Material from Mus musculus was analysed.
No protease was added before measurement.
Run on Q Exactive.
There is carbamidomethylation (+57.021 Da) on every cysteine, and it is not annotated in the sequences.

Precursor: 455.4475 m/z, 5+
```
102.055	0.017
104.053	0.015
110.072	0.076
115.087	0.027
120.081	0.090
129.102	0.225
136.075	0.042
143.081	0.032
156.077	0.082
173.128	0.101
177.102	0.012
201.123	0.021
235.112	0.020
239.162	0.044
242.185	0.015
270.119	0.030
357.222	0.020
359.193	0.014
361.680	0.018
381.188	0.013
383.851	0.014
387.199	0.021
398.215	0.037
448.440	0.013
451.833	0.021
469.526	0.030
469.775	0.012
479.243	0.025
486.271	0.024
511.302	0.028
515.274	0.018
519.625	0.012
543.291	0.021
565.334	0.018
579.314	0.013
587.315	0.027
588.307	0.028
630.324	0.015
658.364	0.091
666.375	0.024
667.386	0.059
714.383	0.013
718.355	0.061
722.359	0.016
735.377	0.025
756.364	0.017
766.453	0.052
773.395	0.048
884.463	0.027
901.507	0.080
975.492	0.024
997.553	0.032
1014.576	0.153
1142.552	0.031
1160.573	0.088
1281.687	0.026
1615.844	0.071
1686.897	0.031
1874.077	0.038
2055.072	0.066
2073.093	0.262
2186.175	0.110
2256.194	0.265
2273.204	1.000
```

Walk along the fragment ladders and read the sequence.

Precursor: m/z 455.4475; charge: 5+; neutral mass: 2272.201 Da.

y ions: C-terminus first, starting mass water plus a proton (19.018):
y1 156.077: +137.059 = H
y2 270.119: +114.042 = N
y3 398.215: +128.096 = K
y4 511.302: +113.087 = L/I
y5 658.364: +147.062 = F
y6 773.395: +115.031 = D
y8 1014.576: +241.181 = tentatively K + L/I, order unknown
y 1686.897: +672.321 = a stretch that the mass alone does not identify
y 2073.093: +386.196 = a stretch that the mass alone does not identify
y 2186.175: +113.082 = L/I
The whole peptide (MH+) lies 87.03 above the last y ion, matching S

b ladder from the N-terminus, baseline proton = 1.007:
b2 201.123: +200.116 = tentatively L/I + S, or T + V, order unknown
b3 357.222: +156.099 = R
b4 486.271: +129.049 = E
b5 587.315: +101.044 = T
b6 718.355: +131.040 = M
b8 975.492: +257.137 = tentatively E + K, or R + T, order unknown
b10 1160.573: +185.081 = tentatively A + N, or G + Q, order unknown
b 1615.844: +455.271 = a stretch that the mass alone does not identify

From b 1160.573, y 1014.576 and the neutral mass: 99.07 = V

Sequence with mass gaps: SLRETM[257.137][185.081]V[241.181]DFLKNH. L stands for leucine or isoleucine, which have the same mass.

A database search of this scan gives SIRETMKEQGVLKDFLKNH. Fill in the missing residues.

Gap 257.137 -> KE (257.138)
Gap 185.081 -> QG (185.080)
Gap 241.181 -> LK (241.179)
Total: 2272.200 Da calculated, 2272.201 Da from the precursor.

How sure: 99%
Explained peaks: y1 = 156.077, y2 = 270.119, y3 = 398.215, y4 = 511.302, y5 = 658.364, y6 = 773.395, y6²⁺ = 387.199, y8 = 1014.576, y12²⁺ = 714.383, y14 = 1686.897, y17 = 2073.093, y18 = 2186.175, b2 = 201.123, b3 = 357.222, b4 = 486.271, b5 = 587.315, b6 = 718.355, b8 = 975.492, b10 = 1160.573, b11²⁺ = 630.324, b14 = 1615.844, b15³⁺ = 588.307, y3-NH3 = 381.188, y6-NH3 = 756.364, y7-NH3 = 884.463, y8-NH3 = 997.553, y11-NH3 = 1281.687, y17-H2O = 2055.072, b8-H2O²⁺ = 479.243, b10-H2O = 1142.552, a2 = 173.128, precursor = 2273.204, LK internal = 242.185, imm(E) = 102.055, imm(M) = 104.053, imm(H) = 110.072, imm(F) = 120.081